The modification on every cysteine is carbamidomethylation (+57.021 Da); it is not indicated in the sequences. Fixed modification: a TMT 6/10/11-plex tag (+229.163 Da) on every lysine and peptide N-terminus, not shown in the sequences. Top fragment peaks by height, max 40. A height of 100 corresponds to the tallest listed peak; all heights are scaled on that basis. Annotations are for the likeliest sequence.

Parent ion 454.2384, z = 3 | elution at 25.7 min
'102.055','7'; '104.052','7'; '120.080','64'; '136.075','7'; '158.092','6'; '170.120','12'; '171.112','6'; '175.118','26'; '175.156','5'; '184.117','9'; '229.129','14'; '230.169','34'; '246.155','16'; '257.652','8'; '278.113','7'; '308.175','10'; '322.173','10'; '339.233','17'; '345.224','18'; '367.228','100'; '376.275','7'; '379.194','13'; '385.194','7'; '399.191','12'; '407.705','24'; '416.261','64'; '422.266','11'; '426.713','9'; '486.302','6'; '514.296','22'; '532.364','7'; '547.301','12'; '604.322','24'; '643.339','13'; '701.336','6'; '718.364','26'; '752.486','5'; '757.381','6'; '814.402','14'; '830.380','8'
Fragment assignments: 175.118 y1 | 246.155 y2 | 345.224 y3 | 416.261 y4 | 547.301 y5 | 604.322 y6 | 718.364 y7 | 367.228 b1 | 184.117 b1++ | 514.296 b2 | 257.652 b2++ | 643.339 b3 | 322.173 b3++ | 757.381 b4 | 379.194 b4++ | 814.402 b5 | 407.705 b5++ | 158.092 y1-NH3 | 229.129 y2-NH3 | 701.336 y7-NH3 | 830.380 y8-NH3 | 399.191 b5-NH3++ | 339.233 a1 | 486.302 a2 | 171.112 AV internal | 102.055 imm. E | 104.052 imm. M | 120.080 imm. F | 230.169 cleaved tag
Proposed peptide: HFENGMAVAR (prob. 0.99)
Mods: only the fixed ones
Chemical formula: C56[13C]4H94N17[15N]O16S
Calculated mass: 1359.6920 Da
Error: +1.0 ppm
Backbone bonds with an ion: 9 of 9
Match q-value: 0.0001
Source protein: Cystathionine gamma-lyase (CTH, A0ABI7Y2U1)
Protein positions: 269-278
Species: Felis catus
Neutral mass: 1359.693 Da
Residues the ladder does not order: none

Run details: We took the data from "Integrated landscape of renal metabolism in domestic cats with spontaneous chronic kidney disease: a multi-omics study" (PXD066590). The sample originates from Felis catus. The digesting enzyme was trypsin. Which instrument? Orbitrap Fusion Lumos.